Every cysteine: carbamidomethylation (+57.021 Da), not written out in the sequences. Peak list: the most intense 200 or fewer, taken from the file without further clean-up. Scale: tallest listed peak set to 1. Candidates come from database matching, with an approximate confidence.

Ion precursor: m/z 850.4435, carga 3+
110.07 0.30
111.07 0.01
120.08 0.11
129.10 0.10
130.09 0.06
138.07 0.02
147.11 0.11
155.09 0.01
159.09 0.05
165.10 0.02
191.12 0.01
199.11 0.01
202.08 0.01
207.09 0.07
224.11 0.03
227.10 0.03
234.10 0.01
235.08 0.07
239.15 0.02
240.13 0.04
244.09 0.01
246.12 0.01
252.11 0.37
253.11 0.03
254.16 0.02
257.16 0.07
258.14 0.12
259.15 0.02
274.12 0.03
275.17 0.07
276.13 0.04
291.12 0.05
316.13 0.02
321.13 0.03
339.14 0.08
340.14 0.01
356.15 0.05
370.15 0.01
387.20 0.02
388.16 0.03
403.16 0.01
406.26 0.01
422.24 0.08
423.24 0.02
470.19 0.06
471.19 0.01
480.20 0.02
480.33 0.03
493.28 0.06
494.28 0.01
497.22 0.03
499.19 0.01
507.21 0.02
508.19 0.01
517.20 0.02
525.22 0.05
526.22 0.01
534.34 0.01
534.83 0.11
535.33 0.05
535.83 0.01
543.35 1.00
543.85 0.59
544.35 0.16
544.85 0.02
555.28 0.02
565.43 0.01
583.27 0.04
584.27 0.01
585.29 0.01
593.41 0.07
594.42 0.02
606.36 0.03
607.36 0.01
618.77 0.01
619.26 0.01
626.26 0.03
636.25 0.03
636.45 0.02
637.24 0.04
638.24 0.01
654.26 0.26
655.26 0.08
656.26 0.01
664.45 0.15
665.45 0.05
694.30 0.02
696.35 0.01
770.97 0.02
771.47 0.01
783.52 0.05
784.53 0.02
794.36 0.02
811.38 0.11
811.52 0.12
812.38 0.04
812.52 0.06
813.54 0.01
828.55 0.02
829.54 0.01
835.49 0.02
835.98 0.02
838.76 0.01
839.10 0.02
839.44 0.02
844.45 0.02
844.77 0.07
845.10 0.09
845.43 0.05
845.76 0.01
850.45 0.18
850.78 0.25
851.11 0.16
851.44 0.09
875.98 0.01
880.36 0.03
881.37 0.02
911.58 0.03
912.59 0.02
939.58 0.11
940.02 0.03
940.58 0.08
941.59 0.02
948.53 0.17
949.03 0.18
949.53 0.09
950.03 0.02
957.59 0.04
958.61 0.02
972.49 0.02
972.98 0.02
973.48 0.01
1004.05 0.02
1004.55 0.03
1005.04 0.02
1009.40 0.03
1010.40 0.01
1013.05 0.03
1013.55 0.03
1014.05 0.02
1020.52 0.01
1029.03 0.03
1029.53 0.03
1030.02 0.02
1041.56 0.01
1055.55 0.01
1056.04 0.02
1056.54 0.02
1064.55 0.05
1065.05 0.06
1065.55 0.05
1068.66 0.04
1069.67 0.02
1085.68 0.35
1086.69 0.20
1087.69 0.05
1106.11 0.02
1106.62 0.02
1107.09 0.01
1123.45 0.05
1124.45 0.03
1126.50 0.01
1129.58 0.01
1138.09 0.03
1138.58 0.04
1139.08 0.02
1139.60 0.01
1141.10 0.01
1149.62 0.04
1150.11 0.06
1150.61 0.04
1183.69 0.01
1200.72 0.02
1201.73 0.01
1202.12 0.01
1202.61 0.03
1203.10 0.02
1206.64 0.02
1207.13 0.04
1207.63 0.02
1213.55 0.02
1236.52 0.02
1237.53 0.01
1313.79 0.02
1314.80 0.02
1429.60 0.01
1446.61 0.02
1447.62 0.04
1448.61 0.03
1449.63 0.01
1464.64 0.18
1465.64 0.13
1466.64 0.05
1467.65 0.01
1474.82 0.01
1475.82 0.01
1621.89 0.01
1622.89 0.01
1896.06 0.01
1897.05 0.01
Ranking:
  HNSWEPEENILDPRLLLAFQK - 99%
Modifications: none
Molecular formula: C116H177N31O34
Theoretical neutral mass: 2548.3074 Da
Precursor error: +0.5 ppm
Neutral mass: 2548.309 Da
Annotation: 147.11 y1 +K, 275.17 y2 +Q, 422.24 y3 +F, 493.28 y4 +A, 606.36 y5 +L, 1085.68 y9, 543.35 y9^2+, 1200.72 y10 +D, 1313.79 y11 +L, 770.97 y13^2+ +NI, 835.49 y14^2+ +E, 1896.06 y16 +PE, 948.53 y16^2+, 1013.05 y17^2+ +E, 1106.11 y18^2+ +W, 1149.62 y19^2+ +S, 1206.64 y20^2+ +N, 252.11 b2 +HN, 339.14 b3 +S, 525.22 b4 +W, 654.26 b5 +E, 880.36 b7 +PE, 1009.40 b8 +E, 1123.45 b9 +N, 1236.52 b10 +I, 618.77 b10^2+, 1464.64 b12 +LD, 972.49 b16^2+, 1029.03 b17^2+ +L, 1064.55 b18^2+ +A, 1138.09 b19^2+ +F, 1202.12 b20^2+ +Q, 129.10 y1-18, 130.09 y1-17, 257.16 y2-18, 258.14 y2-17, 1068.66 y9-17, 534.83 y9-17^2+, 1183.69 y10-17, 940.02 y16-17^2+, 1004.05 y17-18^2+, 1004.55 y17-17^2+, 1141.10 y19-17^2+, 234.10 b2-18, 235.08 b2-17, 321.13 b3-18, 507.21 b4-18, 508.19 b4-17, 636.25 b5-18, 637.24 b5-17, 1446.61 b12-18, 1447.62 b12-17, 1020.52 b17-17^2+, 1055.55 b18-18^2+, 1056.04 b18-17^2+, 1129.58 b19-17^2+, 224.11 a2, 497.22 a4, 626.26 a5, 844.77 prec-17^3+, 850.45 prec^3+, 199.11 internal EP-28, 202.08 internal NS, 227.10 internal EP, 244.09 internal EN, 246.12 internal SW-28, 254.16 internal PR, 274.12 internal SW, 276.13 internal FQ, 316.13 internal WE, 356.15 internal EPE, 370.15 internal NSW-18, 388.16 internal NSW, 403.16 internal SWE, 470.19 internal PEEN, 480.33 internal PRLL, 517.20 internal NSWE, 583.27 internal PEENI, 593.41 internal PRLLL, 664.45 internal PRLLLA, 696.35 internal PEENIL, 110.07 Imm-H, 120.08 Imm-F, 159.09 Imm-W, 111.07 Imm-H isotope, 253.11 b2 isotope, 259.15 y2-17 isotope, 340.14 b3 isotope, 423.24 y3 isotope, 471.19 internal PEEN isotope, 494.28 y4 isotope, 526.22 b4 isotope, 535.33 y9-17^2+ isotope, 535.83 y9-17^2+ 2nd isotope, 543.85 y9^2+ isotope, 544.35 y9^2+ 2nd isotope, 544.85 y9^2+ 3rd isotope, 584.27 internal PEENI isotope, 594.42 internal PRLLL isotope, 607.36 y5 isotope, 655.26 b5 isotope, 656.26 b5 2nd isotope, 665.45 internal PRLLLA isotope, 771.47 y13^2+ isotope, 835.98 y14^2+ isotope, 845.10 prec-17^3+ isotope, 845.43 prec-17^3+ 2nd isotope, 845.76 prec-17^3+ 3rd isotope, 850.78 prec^3+ isotope, 851.11 prec^3+ 2nd isotope, 949.03 y16^2+ isotope, 949.53 y16^2+ 2nd isotope, 950.03 y16^2+ 3rd isotope, 1010.40 b8 isotope, 1013.55 y17^2+ isotope, 1014.05 y17^2+ 2nd isotope, 1029.53 b17^2+ isotope, 1030.02 b17^2+ 2nd isotope, 1056.54 b18-17^2+ isotope, 1065.05 b18^2+ isotope, 1065.55 b18^2+ 2nd isotope, 1069.67 y9-17 isotope, 1086.69 y9 isotope, 1087.69 y9 2nd isotope, 1124.45 b9 isotope, 1201.73 y10 isotope, 1207.13 y20^2+ isotope, 1207.63 y20^2+ 2nd isotope, 1237.53 b10 isotope, 1314.80 y11 isotope, 1465.64 b12 isotope, 1466.64 b12 2nd isotope, 1467.65 b12 3rd isotope, 1897.05 y16 isotope

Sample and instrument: Experimental condition: run type: standard. Fragmentation was carried out by HCD. No biological sample was used; the peptides were synthesised.